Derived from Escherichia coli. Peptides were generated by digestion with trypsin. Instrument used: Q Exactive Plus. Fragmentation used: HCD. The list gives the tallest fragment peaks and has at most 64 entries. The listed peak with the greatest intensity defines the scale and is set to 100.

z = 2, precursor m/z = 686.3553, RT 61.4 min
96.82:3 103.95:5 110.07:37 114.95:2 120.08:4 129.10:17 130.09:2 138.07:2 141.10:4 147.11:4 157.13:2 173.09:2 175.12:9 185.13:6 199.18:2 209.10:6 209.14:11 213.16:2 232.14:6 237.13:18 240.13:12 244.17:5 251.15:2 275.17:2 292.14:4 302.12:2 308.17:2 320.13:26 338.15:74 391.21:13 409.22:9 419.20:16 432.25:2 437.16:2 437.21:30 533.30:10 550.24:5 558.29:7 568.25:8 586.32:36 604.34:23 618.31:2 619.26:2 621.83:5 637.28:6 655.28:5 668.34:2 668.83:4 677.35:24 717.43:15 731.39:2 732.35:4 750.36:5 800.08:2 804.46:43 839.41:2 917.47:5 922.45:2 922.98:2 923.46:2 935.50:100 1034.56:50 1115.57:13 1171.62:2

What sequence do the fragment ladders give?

Precursor m/z 686.3553 at 2+ works out to 1370.696 Da neutral mass.

y series, read from the C-terminus, starting from water plus a proton (19.018):
y1 175.12: +156.10 = R
y2 232.14: +57.02 = G
y4 432.25: +200.11 = a gap that could be L/I + S, or T + V
y5 533.30: +101.05 = T
y6 604.34: +71.04 = A
y7 717.43: +113.09 = L/I
y8 804.46: +87.03 = S
y9 935.50: +131.04 = M
y10 1034.56: +99.06 = V
y11 1171.62: +137.06 = H
From the last y ion to the whole peptide (MH+): 200.08 = a gap that could be A + E

b ladder (N-terminus first), start = proton (1.007):
b(n) 338.15: +337.14 = a gap that this step does not resolve
b(n) 437.21: +99.06 = V
b(n) 568.25: +131.04 = M
b(n) 655.28: +87.03 = S
b(n) 839.41: +184.13 = a gap that could be A + L/I

Combined: [200.08 Da]HVMSLAT[200.11 Da]GR. These steps give only the mass of each gap. L is written for L/I.

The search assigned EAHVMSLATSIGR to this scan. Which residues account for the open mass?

EA accounts for the 200.08 gap (calc. 200.080).
SI accounts for the 200.11 gap (calc. 200.116).
The whole peptide comes to 1370.698 Da, against 1370.696 measured.

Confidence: 99%
Peak assignments: {"y9": 935.50, "b3": 338.15, "y10": 1034.56, "y8": 804.46, "imm(H)": 110.07, "y11++": 586.32, "b4": 437.21, "b3-H2O": 320.13, "prec-H2O++": 677.35, "y6": 604.34, "HV internal": 237.13, "b4-H2O": 419.20, "y7": 717.43, "HV-CO internal": 209.14, "y5": 533.30, "y1": 175.12, "a4": 409.22, "b5": 568.25, "AH internal": 209.10, "LA internal": 185.13, "y2": 232.14, "b6-H2O": 637.28, "b5-H2O": 550.24, "b7-H2O": 750.36, "y12++": 621.83, "b6": 655.28, "y11": 1171.62, "LA-CO internal": 157.13, "y4": 432.25, "b8": 839.41, "AHV internal": 308.17, "a2": 173.09}